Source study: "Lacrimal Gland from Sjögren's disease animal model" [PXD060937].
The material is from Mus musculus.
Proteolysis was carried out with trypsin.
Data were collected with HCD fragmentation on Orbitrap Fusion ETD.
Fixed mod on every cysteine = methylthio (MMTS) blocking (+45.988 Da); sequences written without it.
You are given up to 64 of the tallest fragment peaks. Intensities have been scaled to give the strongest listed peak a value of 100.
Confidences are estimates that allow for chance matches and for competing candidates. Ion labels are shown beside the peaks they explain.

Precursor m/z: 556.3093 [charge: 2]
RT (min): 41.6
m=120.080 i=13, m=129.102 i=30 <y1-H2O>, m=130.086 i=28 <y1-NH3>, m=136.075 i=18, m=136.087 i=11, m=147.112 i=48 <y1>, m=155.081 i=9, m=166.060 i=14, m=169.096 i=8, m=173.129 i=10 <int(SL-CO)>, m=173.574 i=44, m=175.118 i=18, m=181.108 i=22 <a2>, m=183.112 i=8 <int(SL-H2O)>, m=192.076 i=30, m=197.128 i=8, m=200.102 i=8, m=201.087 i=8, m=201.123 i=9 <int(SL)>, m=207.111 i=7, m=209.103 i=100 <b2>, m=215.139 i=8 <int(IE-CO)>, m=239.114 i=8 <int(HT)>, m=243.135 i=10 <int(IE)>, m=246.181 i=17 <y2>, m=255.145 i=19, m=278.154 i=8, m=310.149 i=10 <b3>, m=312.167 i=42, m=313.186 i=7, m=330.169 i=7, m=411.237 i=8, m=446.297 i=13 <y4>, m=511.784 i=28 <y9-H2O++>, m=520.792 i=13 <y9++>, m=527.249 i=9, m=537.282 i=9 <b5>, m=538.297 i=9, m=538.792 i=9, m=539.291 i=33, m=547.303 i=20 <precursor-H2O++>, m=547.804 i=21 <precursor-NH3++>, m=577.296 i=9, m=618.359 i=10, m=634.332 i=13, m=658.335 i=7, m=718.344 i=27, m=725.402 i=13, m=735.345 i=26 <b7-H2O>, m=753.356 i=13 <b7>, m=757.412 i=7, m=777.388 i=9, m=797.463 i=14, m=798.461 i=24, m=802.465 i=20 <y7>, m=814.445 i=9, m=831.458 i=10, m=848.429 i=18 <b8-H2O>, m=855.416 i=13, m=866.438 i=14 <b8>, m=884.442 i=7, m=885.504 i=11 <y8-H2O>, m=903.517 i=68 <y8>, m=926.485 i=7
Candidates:
1. AHTNIESLVK, probability 0.99
Formula: C48H82N14O16; Explained intensity: 53%; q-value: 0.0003; Protein's organism: Mus musculus; Observed mass: 1110.604 Da; Order not shown by the fragments: N4-I5